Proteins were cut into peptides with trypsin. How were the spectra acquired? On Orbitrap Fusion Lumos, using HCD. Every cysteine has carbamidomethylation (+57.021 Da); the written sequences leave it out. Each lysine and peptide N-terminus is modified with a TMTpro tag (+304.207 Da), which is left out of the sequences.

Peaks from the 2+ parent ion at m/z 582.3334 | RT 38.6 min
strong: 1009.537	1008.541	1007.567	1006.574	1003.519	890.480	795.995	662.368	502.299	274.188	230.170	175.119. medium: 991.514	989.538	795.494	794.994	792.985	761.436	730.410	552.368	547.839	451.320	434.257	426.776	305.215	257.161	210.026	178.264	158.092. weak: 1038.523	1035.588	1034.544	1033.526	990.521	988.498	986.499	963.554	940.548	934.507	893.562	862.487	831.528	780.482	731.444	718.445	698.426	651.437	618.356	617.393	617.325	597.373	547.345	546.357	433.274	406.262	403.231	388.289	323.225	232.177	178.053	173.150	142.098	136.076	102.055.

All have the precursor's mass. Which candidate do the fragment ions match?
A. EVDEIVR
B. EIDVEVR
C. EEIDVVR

B, which is EIDVEVR.

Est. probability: 99%
Explained peaks: {"imm E": 102.055, "y1-NH3": 158.092, "y1": 175.119, "y2-NH3": 257.161, "y2": 274.188, "intact tag": 305.215, "y3": 403.231, "a1": 406.262, "b1": 434.257, "y4": 502.299, "b2": 547.345, "y5": 617.325, "b3": 662.368, "y6": 730.410, "b4": 761.436, "a5": 862.487, "b5": 890.480}